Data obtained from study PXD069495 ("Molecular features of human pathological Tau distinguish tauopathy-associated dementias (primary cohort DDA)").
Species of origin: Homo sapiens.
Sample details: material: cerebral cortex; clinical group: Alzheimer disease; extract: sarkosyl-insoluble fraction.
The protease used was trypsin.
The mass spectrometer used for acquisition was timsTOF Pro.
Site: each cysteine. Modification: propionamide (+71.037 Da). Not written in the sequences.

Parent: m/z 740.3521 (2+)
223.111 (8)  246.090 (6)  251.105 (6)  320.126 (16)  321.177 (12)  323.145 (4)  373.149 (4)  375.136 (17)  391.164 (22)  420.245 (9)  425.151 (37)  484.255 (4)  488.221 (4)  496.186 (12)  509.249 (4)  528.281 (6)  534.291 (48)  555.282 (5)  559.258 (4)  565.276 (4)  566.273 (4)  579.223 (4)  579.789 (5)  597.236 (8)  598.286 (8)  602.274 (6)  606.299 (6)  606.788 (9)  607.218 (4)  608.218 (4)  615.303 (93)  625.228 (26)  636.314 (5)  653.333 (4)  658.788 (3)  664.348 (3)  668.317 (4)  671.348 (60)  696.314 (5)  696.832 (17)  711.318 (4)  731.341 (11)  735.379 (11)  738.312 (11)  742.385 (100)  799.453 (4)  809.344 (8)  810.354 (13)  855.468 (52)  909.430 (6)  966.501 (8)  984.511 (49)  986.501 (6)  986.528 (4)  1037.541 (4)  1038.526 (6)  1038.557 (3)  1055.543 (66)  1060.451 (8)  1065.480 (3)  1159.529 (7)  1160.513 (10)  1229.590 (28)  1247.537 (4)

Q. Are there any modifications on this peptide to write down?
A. The answer is no.

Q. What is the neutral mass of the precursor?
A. 1478.690 Da, from (m/z − 1.00728) × 2.

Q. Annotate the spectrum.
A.
* 321.177 = y3
* 420.245 = y4
* 534.291 = y5
* 671.348 = y6
* 742.385 = y7
* 855.468 = y8
* 984.511 = y9
* 1055.543 = y10
* 528.281 = y10++
* 1229.590 = y11
* 615.303 = y11++
* 696.832 = y12++
* 251.105 = b2
* 425.151 = b3
* 496.186 = b4
* 625.228 = b5
* 738.312 = b6
* 809.344 = b7
* 1060.451 = b9
* 1159.529 = b10
* 653.333 = y6-H2O
* 966.501 = y9-H2O
* 1037.541 = y10-H2O
* 1038.526 = y10-NH3
* 606.299 = y11-H2O++
* 606.788 = y11-NH3++
* 607.218 = b5-H2O
* 658.788 = b12-NH3++
* 597.236 = a5
* 731.341 = precursor-H2O++
* 246.090 = int(CA)
* 323.145 = int(AHN)
* 375.136 = int(CAE)
* 488.221 = int(CAEI)

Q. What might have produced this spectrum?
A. SYCAEIAHNVSSK [near certain, 99%]

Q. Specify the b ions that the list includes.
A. b2, b3, b4, b5, b6, b7, b9 and b10.

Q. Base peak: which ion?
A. mz=742.385; ion=y7; description=the last 7 residues (AHNVSSK), charge 1+

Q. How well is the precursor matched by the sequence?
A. The theoretical m/z is 740.3485, which gives an error of +4.9 ppm.